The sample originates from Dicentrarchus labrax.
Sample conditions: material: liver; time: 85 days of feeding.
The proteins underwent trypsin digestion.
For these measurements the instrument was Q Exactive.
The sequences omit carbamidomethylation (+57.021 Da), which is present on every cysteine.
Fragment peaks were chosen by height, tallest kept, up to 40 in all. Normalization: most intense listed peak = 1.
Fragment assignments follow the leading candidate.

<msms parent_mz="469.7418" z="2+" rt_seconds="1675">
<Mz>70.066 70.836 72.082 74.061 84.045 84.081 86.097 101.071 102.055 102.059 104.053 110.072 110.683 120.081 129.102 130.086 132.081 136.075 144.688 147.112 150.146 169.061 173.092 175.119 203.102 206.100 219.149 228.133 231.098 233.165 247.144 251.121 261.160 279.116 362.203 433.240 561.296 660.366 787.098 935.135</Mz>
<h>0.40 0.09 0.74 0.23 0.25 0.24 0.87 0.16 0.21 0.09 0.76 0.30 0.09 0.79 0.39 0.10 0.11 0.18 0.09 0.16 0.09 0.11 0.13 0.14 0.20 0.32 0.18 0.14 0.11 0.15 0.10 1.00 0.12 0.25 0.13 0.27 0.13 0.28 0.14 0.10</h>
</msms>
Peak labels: [(147.112, "y1"), (362.203, "y3"), (433.240, "y4"), (561.296, "y5"), (660.366, "y6"), (279.116, "b2"), (129.102, "y1-H2O"), (130.086, "y1-NH3"), (251.121, "a2"), (219.149, "int FV-CO"), (228.133, "int VQ"), (247.144, "int FV"), (72.082, "imm(V)"), (74.061, "imm(T)"), (84.045, "imm(Q-NH3)"), (84.081, "imm(K-NH3)"), (101.071, "imm(Q)"), (104.053, "imm(M)"), (120.081, "imm(F)")]
Possible peptides:
* MFVQANTK: 99%
Elemental formula: C41H67N11O12S | Calculated mass: 937.4691 Da | Precursor error: -0.1 ppm | Share of listed intensity explained: 61% | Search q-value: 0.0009 | Species: Dicentrarchus labrax | Measured neutral mass: 937.469 Da